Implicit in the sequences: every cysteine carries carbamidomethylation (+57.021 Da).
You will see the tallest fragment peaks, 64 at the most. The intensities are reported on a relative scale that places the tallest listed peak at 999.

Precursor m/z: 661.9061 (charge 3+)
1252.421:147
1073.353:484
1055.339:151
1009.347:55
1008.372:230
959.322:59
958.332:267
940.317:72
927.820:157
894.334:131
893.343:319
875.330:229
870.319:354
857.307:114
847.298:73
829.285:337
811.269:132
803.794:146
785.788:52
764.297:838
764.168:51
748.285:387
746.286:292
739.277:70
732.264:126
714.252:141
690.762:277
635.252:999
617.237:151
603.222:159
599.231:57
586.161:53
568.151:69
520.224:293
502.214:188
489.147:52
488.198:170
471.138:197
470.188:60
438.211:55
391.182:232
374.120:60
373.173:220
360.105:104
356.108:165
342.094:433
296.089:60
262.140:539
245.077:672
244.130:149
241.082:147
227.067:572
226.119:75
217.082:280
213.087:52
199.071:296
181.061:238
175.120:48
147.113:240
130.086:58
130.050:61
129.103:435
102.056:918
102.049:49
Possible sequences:
  EDDEDKDEDEEDEEDK [99%]
Modified residues: none | Formula: C75H110N18O45 | Precursor error: +4.6 ppm | Explained intensity: 85% | Bond coverage: 15 of 15 | From protein: Calreticulin (CALR, P27797) | Protein positions: 386-401
Labelled peaks:
102.056	a1
129.103	y1-H2O
130.086	y1-NH3
147.113	y1
217.082	a2
227.067	b2-H2O
244.130	y2-H2O
245.077	b2
262.140	y2
342.094	b3-H2O
356.108	internal-EDE-H2O
360.105	b3
373.173	y3-H2O
374.120	internal-EDE
391.182	y3
471.138	b4-H2O
488.198	internal-DEDK
489.147	b4
502.214	y4-H2O
520.224	y4
586.161	b5-H2O
617.237	y5-H2O
635.252	y5
690.762	y11^2
714.252	b6-H2O
732.264	b6
739.277	y12-H2O^2
746.286	y6-H2O
748.285	y12^2
764.297	y6
803.794	y13-H2O^2
829.285	b7-H2O
847.298	b7
870.319	y14^2
875.330	y7-H2O
893.343	y7
927.820	y15^2
958.332	b8-H2O
959.322	b8-NH3
1008.372	y8
1073.353	b9-H2O
1252.421	y10

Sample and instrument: The sample was sourced from Homo sapiens. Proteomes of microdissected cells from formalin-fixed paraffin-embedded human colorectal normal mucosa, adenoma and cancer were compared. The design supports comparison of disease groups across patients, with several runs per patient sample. Sample details: material: colorectal tissue, microdissected cells (FFPE); clinical group: normal mucosa. Protein digestion was performed with trypsin. Ion dissociation was performed by HCD.